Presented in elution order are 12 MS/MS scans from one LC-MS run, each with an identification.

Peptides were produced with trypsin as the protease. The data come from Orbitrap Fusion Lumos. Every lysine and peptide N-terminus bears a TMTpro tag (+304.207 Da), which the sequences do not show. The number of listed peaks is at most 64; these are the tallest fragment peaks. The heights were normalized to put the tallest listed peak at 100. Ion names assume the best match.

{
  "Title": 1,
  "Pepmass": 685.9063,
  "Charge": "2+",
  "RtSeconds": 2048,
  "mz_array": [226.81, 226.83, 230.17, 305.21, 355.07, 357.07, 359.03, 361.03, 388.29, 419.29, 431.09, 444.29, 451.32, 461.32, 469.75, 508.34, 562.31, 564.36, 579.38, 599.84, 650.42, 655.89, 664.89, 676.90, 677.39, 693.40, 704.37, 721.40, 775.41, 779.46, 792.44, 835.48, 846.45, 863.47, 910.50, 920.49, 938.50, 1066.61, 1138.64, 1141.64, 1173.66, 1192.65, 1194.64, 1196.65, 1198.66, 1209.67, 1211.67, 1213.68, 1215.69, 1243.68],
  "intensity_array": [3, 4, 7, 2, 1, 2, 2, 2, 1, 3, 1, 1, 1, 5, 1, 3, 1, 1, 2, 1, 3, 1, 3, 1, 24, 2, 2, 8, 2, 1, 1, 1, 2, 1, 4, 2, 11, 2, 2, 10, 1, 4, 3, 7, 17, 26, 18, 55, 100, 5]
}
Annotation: 451.32 y1+ +K; 508.34 y2+ +G; 579.38 y3+ +A; 650.42 y4+ +A; 779.46 y5+ +E; 910.50 y6+ +M; 461.32 b1+ +R; 721.40 b3+ +ME; 792.44 b4+ +A; 863.47 b5+ +A; 920.49 b6+ +G; 704.37 b3-NH3+; 775.41 b4-NH3+; 846.45 b5-NH3+; 564.36 a2+; 693.40 a3+; 835.48 a5+; 676.90 parent-H2O++; 677.39 parent-NH3++; 305.21 cleaved tag
Rank 1: RMEAAGK, 0.90

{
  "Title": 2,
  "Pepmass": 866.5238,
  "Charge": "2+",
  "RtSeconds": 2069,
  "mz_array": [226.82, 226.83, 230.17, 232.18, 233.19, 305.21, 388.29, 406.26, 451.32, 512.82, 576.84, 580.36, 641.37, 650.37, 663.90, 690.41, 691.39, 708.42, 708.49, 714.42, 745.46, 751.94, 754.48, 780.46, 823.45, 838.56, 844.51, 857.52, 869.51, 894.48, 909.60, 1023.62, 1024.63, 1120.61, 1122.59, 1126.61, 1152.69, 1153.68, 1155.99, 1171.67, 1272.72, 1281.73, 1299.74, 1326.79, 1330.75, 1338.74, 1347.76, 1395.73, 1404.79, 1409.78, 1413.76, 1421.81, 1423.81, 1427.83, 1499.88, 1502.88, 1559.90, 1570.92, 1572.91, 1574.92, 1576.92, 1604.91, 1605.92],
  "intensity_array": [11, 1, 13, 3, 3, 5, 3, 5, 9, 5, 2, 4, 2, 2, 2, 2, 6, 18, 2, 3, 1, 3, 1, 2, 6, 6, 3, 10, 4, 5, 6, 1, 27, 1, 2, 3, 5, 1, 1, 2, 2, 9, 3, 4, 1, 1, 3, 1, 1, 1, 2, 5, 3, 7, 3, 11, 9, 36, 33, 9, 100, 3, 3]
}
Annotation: 451.32 y1+ +K; 580.36 y2+ +E; 708.42 y3+ +Q; 823.45 y4+ +D; 894.48 y5+ +A; 1326.79 y6+ +K; 663.90 y6++; 406.26 b1+ +T; 838.56 b2+ +K; 909.60 b3+ +A; 1024.63 b4+ +D; 512.82 b4++; 1152.69 b5+ +Q; 576.84 b5++; 1281.73 b6+ +E; 641.37 b6++; 690.41 y3-H2O+; 691.39 y3-NH3+; 857.52 parent-H2O++; 305.21 cleaved tag
Rank 1: TKADQEK, 0.99

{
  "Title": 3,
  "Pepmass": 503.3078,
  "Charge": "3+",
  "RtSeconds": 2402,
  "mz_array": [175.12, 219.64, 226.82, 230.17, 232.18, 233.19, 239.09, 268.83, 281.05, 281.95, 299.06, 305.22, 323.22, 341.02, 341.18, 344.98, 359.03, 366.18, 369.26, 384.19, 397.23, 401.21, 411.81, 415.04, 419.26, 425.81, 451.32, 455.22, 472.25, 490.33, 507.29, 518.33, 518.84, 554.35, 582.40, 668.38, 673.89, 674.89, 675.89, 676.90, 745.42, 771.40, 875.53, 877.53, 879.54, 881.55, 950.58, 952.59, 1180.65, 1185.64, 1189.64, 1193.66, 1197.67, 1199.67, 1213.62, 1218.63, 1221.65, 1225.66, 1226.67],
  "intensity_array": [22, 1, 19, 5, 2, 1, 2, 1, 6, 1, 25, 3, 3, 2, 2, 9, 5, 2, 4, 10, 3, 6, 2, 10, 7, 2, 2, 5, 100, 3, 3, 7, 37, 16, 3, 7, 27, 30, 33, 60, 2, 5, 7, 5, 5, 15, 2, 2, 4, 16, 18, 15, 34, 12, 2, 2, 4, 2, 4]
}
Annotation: 175.12 y1+ +R; 401.21 y3+ +PE; 472.25 y4+ +A; 771.40 y7+ +LAD; 369.26 b1++ +K; 425.81 b2++ +L; 518.84 b4++ +AD; 554.35 b5++ +A; 384.19 y3-NH3+; 455.22 y4-NH3+; 305.22 cleaved tag
Rank 1: KLADAPER, 0.99

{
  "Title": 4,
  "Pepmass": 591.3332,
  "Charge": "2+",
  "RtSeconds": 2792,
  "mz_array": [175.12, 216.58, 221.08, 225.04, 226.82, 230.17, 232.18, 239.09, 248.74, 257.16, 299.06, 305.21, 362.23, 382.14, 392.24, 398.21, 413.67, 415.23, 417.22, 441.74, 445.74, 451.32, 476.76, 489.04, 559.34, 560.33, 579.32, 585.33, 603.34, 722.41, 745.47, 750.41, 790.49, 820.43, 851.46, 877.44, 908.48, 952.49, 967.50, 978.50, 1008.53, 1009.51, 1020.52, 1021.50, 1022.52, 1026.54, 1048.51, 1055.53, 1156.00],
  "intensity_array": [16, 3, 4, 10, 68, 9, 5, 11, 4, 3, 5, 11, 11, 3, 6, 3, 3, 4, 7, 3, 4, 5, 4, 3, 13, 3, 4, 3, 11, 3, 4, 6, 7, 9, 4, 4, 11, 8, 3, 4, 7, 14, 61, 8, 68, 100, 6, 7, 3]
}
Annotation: 175.12 y1+ +R; 579.32 y5+; 820.43 y8+ +PGS; 362.23 b1+ +G; 603.34 b4+ +PGS; 750.41 b5+ +F; 851.46 b6+ +T; 908.48 b7+ +G; 257.16 y2-NH3+; 415.23 y4-NH3+; 585.33 b4-H2O+; 722.41 a5+; 305.21 cleaved tag
Rank 1: GPGSFTGVR, 0.90

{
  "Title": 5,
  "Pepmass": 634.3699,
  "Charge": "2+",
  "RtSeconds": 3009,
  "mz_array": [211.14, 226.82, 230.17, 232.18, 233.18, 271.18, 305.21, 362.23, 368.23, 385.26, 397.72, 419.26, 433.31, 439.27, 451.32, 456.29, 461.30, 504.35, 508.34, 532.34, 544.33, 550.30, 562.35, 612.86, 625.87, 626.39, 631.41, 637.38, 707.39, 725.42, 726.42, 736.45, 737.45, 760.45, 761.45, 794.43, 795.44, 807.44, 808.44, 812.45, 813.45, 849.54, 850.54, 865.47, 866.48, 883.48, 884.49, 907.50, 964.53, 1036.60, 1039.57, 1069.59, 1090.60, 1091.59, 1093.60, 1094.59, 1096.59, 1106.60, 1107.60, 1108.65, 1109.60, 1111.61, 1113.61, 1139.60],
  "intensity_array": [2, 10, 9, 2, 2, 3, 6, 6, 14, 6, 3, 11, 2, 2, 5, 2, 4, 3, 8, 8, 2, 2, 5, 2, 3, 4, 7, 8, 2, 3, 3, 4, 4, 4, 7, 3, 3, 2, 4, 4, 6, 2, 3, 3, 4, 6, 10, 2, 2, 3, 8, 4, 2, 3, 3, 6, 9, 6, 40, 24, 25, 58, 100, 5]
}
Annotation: 385.26 y3+ +PLR; 456.29 y4+ +A; 807.44 y7+ +TYS; 362.23 b1+ +G; 461.30 b2+ +V; 562.35 b3+ +T; 725.42 b4+ +Y; 812.45 b5+ +S; 883.48 b6+ +A; 271.18 y2-NH3+; 368.23 y3-NH3+; 439.27 y4-NH3+; 794.43 b5-H2O+; 865.47 b6-H2O+; 433.31 a2+; 305.21 cleaved tag
Rank 1: GVTYSAPLR, 0.90

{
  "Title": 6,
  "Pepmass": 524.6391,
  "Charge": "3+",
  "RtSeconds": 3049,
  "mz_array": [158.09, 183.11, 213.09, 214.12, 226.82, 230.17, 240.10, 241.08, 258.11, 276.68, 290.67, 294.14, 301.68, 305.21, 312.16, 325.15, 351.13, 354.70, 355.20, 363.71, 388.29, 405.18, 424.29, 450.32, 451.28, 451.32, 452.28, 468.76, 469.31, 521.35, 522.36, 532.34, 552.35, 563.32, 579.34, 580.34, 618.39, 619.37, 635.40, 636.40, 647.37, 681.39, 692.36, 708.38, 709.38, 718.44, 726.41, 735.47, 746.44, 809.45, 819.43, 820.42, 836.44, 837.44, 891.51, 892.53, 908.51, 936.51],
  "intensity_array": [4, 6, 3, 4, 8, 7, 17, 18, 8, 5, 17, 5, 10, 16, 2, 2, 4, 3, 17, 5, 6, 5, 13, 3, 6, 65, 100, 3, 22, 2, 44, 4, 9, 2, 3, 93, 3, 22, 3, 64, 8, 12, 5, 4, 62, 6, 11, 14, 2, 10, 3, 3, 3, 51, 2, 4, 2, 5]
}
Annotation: 451.32 y1+ +K; 522.36 y2+ +A; 636.40 y3+ +N; 735.47 y4+ +V; 452.28 b1+ +F; 580.34 b2+ +Q; 709.38 b3+ +E; 837.44 b4+ +Q; 936.51 b5+ +V; 618.39 y3-H2O+; 619.37 y3-NH3+; 718.44 y4-NH3+; 563.32 b2-NH3+; 692.36 b3-NH3+; 819.43 b4-H2O+; 820.42 b4-NH3+; 424.29 a1+; 552.35 a2+; 681.39 a3+; 809.45 a4+; 908.51 a5+; 214.12 internal VN; 240.10 internal QE-H2O; 258.11 internal QE; 305.21 cleaved tag
Rank 1: FQEQVNAK, 0.99

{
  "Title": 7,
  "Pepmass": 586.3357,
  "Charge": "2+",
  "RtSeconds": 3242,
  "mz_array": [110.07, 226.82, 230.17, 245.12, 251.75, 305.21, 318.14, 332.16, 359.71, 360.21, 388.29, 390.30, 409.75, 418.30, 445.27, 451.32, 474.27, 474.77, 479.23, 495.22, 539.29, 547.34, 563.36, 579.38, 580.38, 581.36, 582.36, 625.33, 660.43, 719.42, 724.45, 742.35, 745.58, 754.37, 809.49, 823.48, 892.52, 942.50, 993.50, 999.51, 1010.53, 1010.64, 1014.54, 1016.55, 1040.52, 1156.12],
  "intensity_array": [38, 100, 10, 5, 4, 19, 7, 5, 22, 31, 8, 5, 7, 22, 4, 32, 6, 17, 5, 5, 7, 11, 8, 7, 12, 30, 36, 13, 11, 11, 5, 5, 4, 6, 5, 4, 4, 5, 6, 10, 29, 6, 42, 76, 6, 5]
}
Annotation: 625.33 y5+; 754.37 y6+ +E; 418.30 b1+ +I; 547.34 b2+ +E; 660.43 b3+ +I; 823.48 b4+ +Y; 245.12 y2-NH3+; 332.16 y3-NH3+; 495.22 y4-NH3+; 892.52 b5-H2O+; 390.30 a1+; 305.21 cleaved tag
Rank 1: IEIYSSR, 0.90

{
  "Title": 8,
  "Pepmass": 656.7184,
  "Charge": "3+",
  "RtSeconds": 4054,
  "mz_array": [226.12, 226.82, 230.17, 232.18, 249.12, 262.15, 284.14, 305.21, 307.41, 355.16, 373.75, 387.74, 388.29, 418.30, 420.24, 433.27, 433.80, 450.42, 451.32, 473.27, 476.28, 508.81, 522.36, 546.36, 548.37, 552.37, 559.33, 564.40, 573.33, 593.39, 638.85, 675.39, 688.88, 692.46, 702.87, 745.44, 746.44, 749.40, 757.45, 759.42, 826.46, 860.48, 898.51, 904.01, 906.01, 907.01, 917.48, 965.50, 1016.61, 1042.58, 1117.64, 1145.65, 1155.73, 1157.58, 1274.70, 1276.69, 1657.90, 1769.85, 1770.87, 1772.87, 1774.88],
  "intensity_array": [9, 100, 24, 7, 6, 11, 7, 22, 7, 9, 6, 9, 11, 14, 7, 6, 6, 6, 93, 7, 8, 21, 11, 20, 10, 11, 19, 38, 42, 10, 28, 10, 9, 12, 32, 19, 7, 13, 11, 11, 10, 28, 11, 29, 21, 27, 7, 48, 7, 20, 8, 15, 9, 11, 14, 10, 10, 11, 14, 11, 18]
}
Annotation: 451.32 y1+ +K; 564.40 y2+ +L; 692.46 y3+ +Q; 387.74 b4++; 1016.61 b6+ +IE; 508.81 b6++; 1145.65 b7+ +E; 573.33 b7++; 1276.69 b8+ +M; 638.85 b8++; 702.87 b9++ +Q; 759.42 b10++ +L; 757.45 b4-NH3+; 305.21 cleaved tag
Rank 1: RALEIEEMQLK, 0.99

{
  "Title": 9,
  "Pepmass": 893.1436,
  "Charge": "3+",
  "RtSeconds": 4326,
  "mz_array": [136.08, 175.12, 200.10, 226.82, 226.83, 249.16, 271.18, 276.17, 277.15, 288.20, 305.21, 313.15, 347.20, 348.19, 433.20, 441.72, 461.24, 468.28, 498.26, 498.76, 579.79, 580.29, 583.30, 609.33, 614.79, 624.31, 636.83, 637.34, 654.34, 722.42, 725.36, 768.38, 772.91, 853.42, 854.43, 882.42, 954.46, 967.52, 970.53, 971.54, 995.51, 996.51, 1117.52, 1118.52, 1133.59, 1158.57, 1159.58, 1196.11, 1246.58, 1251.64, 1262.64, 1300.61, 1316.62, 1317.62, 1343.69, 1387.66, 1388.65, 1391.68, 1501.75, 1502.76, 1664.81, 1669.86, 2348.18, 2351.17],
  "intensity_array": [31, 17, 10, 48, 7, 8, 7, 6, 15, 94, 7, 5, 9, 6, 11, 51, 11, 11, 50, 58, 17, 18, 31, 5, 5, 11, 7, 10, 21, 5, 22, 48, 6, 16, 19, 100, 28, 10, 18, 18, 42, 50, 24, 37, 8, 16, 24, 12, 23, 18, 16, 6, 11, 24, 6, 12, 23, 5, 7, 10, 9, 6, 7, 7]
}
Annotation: 468.28 b1+ +Y; 583.30 b2+ +D; 654.34 b3+ +A; 768.38 b4+ +N; 882.42 b5+ +N; 995.51 b6+ +I; 1158.57 b7+ +Y; 609.33 y7-NH3++; 854.43 a5+; 967.52 a6+; 348.19 internal YLA; 136.08 immonium Y; 305.21 cleaved tag; 996.51 b6+ 13C
Rank 1: YDANNIYLATFYSETRK, 0.90

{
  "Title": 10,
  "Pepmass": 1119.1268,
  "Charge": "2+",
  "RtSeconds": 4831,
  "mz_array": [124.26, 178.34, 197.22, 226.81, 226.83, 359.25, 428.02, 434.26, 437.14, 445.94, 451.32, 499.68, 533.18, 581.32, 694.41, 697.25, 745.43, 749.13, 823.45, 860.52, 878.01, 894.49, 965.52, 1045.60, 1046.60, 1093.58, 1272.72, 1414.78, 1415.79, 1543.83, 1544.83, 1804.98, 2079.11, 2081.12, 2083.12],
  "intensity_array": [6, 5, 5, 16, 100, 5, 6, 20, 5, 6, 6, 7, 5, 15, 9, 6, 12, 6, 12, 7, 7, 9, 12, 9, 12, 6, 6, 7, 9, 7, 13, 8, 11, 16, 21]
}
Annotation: 1045.60 y11+; 1272.72 y13+ +QV; 434.26 b1+ +E; 581.32 b2+ +F; 694.41 b3+ +I; 823.45 b4+ +E; 894.49 b5+ +A; 965.52 b6+ +A; 1093.58 b7+ +Q; 1046.60 y11+ 13C
Rank 1: EFIEAAQVGGVSTSGIVIR, 0.90

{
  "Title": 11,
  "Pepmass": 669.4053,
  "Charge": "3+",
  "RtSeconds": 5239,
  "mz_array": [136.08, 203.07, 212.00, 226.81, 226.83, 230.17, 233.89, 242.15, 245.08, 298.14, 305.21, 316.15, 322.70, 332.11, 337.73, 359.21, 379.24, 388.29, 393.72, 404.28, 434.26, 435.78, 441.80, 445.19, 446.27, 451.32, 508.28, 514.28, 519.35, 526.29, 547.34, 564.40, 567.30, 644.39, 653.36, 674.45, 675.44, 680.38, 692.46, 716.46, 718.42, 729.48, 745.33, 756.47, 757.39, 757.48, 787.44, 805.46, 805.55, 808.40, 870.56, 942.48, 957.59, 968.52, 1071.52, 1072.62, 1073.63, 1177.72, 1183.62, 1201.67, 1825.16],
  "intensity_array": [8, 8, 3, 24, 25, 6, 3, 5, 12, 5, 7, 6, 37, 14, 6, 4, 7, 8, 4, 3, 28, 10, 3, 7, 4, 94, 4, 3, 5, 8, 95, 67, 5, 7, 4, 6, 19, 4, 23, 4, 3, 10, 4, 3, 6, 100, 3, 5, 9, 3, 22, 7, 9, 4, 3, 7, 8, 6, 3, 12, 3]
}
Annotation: 451.32 y1+ +K; 564.40 y2+ +L; 692.46 y3+ +Q; 805.55 y4+ +L; 434.26 b1+ +E; 547.34 b2+ +I; 644.39 b3+ +P; 757.48 b4+ +I; 870.56 b5+ +L; 957.59 b6+ +S; 1072.62 b7+ +D; 1201.67 b8+ +E; 674.45 y3-H2O+; 675.44 y3-NH3+; 519.35 a2+; 729.48 a4+; 203.07 internal SD; 242.15 internal LQ; 245.08 internal DE; 298.14 internal LSD-H2O; 316.15 internal LSD; 332.11 internal SDE; 445.19 internal LSDE; 526.29 internal PILSD; 305.21 cleaved tag; 1073.63 b7+ 13C
Rank 1: EIPILSDELQLK, 0.99

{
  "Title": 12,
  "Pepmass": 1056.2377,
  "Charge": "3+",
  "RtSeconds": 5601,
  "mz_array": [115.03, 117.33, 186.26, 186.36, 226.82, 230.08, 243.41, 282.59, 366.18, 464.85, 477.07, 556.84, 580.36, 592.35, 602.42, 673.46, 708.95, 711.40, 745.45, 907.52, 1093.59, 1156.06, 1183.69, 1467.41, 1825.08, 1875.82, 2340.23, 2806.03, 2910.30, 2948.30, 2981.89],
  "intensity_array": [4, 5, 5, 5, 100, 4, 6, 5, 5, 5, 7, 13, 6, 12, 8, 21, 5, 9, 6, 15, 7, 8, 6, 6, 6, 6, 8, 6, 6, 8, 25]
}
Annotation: 580.36 y2+ +EK; 711.40 y3+ +M; 907.52 y5+ +PV; 1093.59 y6+ +W; 602.42 b3+ +LAI; 673.46 b4+ +A; 1183.69 b9+; 2340.23 b19-NH3+
Rank 1: LAIAPENVAYVGDDLIDWPVMEK, 0.90